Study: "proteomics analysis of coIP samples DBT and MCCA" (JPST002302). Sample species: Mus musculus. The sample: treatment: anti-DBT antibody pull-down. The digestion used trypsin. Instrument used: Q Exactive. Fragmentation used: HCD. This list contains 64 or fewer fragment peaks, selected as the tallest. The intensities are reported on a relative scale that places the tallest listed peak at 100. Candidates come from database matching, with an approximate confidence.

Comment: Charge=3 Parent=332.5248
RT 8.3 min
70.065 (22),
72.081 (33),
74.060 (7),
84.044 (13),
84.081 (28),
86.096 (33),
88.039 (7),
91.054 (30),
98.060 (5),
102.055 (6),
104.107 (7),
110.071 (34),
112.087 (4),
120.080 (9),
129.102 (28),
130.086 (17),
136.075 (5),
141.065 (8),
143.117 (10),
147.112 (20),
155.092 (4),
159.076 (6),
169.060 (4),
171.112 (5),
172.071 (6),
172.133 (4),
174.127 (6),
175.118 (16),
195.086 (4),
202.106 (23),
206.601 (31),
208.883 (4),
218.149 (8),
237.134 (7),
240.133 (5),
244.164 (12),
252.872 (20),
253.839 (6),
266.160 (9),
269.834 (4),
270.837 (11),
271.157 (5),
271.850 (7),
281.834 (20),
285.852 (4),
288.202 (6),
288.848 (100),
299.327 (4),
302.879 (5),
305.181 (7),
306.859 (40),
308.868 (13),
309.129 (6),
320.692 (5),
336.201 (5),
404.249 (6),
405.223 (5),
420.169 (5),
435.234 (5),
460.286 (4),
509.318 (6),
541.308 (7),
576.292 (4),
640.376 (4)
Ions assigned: y1 +K at 147.112, y1^2 at 74.060, y2 +A at 218.149, y3 +S at 305.181, y4 +V at 404.249, y5 +H at 541.308, y5^2 at 271.157, y6 +V at 640.376, y6^2 at 320.692, y1-H2O at 129.102, y1-NH3 at 130.086, b2-NH3 at 169.060, VHV internal at 336.201, imm(V) at 72.081, imm(K-NH3) at 84.081, imm(L/I) at 86.096, imm(H) at 110.071
Proposed peptide: ANGIVHVSAK
Est. probability: 95%
Modifications: none; Calculated monoisotopic mass: 994.5560 Da; Mass error: -3.4 ppm; Share of listed intensity explained: 32%; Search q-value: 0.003; Protein match: Stress-70 protein, mitochondrial (Hspa9, P38647); Specificity: one end was not made by the enzyme; Residues whose order the peaks leave open: A1-I4